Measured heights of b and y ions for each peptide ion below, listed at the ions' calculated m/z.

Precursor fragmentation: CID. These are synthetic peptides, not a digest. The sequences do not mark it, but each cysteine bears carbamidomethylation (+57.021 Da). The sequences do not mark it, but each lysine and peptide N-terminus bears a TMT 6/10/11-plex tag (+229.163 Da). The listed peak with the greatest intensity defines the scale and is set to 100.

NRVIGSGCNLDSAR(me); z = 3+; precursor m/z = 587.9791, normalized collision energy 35
189.135 7 y1
250.661 3 b2++
300.195 1 b3++
347.204 31 y3
425.198 1 y7++
428.764 3 b6++
457.274 5 b7++
462.231 8 y4
500.314 1 b2
525.735 2 y10++
537.290 5 b8++
575.315 6 y5
582.277 20 y11++
594.311 11 b9++
631.812 1 y12++
650.853 7 b10++
689.358 6 y6
708.367 100 b11++
709.862 15 y13++
712.467 3 b4
751.883 8 b12++
769.488 2 b5
787.401 25 b13++
849.388 2 y7
856.520 1 b6
906.410 2 y8
913.542 1 b7
993.442 1 y9
1050.463 3 y10

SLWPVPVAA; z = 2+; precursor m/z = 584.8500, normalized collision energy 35
357.213 63 y4
430.286 1 b2
456.282 2 y5
553.334 15 y6
616.366 15 b3
739.414 1 y7
812.487 100 b5
1008.608 8 b7

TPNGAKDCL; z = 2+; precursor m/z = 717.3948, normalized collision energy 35
331.218 21 b1
407.159 1 y3
514.319 7 b6++
542.314 4 b3
552.289 13 y8++
571.832 100 b7++
599.335 1 b4
651.847 10 b8++
670.372 3 b5
764.417 4 y4
835.455 2 y5
892.476 9 y6
1006.519 2 y7
1103.572 58 y8

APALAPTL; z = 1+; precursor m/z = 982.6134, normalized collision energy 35
301.207 5 b1
330.202 4 y3
398.260 2 b2
469.297 14 b3
582.381 45 b4
653.418 100 b5
682.413 21 y7
750.471 2 b6
851.519 13 b7

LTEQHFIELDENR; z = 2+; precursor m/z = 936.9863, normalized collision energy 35
289.162 20 y2
343.254 23 b1
388.183 4 y6++
418.204 71 y3
444.302 18 b2
493.269 10 b6++
518.259 1 y8++
533.231 18 y4
549.811 5 b7++
573.345 43 b3
586.788 3 y9++
614.332 19 b8++
646.315 50 y5
650.818 7 y10++
670.874 5 b9++
701.403 55 b4
715.339 4 y11++
728.388 2 b10++
765.863 12 y12++
775.358 37 y6
792.909 7 b11++
838.462 54 b5
849.930 13 b12++
888.442 44 y7
985.530 48 b6
1035.510 54 y8
1098.615 48 b7
1172.569 53 y9
1227.657 55 b8
1300.628 37 y10
1340.741 20 b9
1429.671 20 y11
1455.768 100 b10
1530.718 49 y12
1584.811 27 b11
1698.854 17 b12

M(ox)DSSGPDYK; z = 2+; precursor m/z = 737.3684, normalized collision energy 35
492.233 9 b2
539.339 100 y2
808.440 9 y5
935.398 45 b7
982.504 36 y7

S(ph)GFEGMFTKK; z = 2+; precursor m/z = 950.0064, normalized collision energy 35
376.276 78 y1
397.169 20 b1
454.190 2 b2
556.849 4 y5++
585.359 16 y6++
601.258 10 b3
649.881 15 y7++
723.415 4 y8++
730.301 35 b4
733.534 26 y2
751.926 80 y9++
762.372 100 b9++
787.323 12 b5
834.581 33 y3
918.363 47 b6
981.650 25 y4
1065.431 7 b7
1112.690 7 y5
1166.479 1 b8
1169.712 72 y6
1298.754 14 y7
1445.823 5 y8
1502.844 44 y9
1523.737 7 b9

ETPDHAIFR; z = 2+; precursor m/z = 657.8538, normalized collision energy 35
322.187 2 y2
359.213 14 b1
405.203 9 b5++
428.227 1 y7++
435.271 1 y3
440.722 16 b6++
460.260 11 b2
478.751 1 y8++
497.264 7 b7++
506.309 2 y4
557.313 3 b3
570.798 7 b8++
643.367 100 y5
672.340 75 b4
758.394 1 y6
809.399 3 b5
855.447 10 y7
880.436 3 b6
956.495 11 y8
993.520 7 b7
1140.589 10 b8

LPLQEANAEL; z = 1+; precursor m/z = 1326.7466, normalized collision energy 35
440.307 2 b2
553.391 5 b3
646.304 1 y6
681.450 13 b4
774.363 1 y7
810.492 32 b5
881.529 23 b6
984.500 45 y9
995.572 38 b7
1066.609 58 b8
1195.652 100 b9

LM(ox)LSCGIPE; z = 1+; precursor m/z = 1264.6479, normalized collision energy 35
490.290 1 b2
603.374 1 b3
690.406 2 b4
850.436 3 b5
907.458 15 b6
1020.542 100 b7
1117.595 3 b8

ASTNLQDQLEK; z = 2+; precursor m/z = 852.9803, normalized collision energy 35
301.207 8 b1
376.276 34 y1
388.239 8 b2
489.287 7 b3
505.318 21 y2
603.330 18 b4
618.402 15 y3
716.414 18 b5
746.461 84 y4
861.488 16 y5
959.500 100 b7
989.547 19 y6
1087.558 13 b8
1102.631 11 y7
1200.642 15 b9
1216.673 11 y8
1317.721 7 y9
1329.685 28 b10
1404.753 17 y10